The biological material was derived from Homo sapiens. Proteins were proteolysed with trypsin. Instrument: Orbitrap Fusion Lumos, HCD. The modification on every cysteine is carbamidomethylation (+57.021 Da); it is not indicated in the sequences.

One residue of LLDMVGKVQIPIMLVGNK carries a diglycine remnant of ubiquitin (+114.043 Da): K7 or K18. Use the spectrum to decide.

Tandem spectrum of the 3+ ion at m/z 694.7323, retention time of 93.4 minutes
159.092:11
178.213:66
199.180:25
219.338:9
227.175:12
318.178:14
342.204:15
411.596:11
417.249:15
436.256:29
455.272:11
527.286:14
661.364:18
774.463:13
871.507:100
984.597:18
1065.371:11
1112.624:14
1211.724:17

Take y8(2+) at 436.256, y8 at 871.507 and y9 at 984.597: this evidence fits K7 and not K18. The modified residue is K7: LLDMVGK[+114.0429]VQIPIMLVGNK.

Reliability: very high, 99%
Ions assigned:
a2: 199.18
b2: 227.18
y3: 318.18
b3: 342.20
y4: 417.25
y8(2+): 436.26
IPIM internal: 455.27
y6: 661.36
y7: 774.46
y8: 871.51
y9: 984.60
y11: 1211.72